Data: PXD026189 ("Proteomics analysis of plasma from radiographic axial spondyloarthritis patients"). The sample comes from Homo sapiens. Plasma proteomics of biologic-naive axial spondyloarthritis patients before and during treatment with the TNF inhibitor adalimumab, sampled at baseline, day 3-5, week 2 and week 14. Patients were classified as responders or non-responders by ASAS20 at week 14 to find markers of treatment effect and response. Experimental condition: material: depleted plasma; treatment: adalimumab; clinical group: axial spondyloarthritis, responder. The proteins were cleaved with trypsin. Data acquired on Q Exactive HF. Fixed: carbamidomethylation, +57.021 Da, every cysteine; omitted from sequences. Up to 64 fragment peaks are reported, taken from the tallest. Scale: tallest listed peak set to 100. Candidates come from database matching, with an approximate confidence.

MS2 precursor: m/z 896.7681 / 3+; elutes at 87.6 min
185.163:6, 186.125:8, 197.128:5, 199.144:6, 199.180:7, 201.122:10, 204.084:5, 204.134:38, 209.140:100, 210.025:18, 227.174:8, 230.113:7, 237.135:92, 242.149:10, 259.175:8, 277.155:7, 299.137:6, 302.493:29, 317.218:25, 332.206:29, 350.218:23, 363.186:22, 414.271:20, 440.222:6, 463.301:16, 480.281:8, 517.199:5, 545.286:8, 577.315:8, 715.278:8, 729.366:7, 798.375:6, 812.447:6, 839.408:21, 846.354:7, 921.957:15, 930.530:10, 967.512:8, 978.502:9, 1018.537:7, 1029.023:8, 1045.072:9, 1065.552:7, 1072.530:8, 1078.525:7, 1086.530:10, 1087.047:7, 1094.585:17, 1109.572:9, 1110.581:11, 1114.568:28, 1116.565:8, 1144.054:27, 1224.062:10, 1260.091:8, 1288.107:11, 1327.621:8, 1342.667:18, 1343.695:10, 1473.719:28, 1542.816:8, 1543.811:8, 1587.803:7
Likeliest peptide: LGACN[+0.9840]DTLQQLMEVFKFDTISEK, high
PTMs: deamidation on N5
Chemical formula: C117H186N28O40S2
Mass error: +0.1 ppm
Intensity explained: 28%
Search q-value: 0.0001
Protein's organism: Homo sapiens
Measured neutral mass: 2687.282 Da
Order taken from the database: G2-A3, Q9-L11, E13-V14, F17-D18, T19-I20, S21-K23
Fragment annotation: 1114.568: y9; 1473.719: y12; 1144.054: y19(2+); 363.186: y3; 839.408: y7; 1342.667: y11; 921.957: y15(2+); 1288.107: y22(2+); 242.149: b3; 1224.062: y20(2+); 1086.530: y18(2+); 978.502: y16(2+); 967.512: y8; 715.278: b7-H2O; 577.315: y5; 1029.023: y17(2+); 846.354: b8; 517.199: b5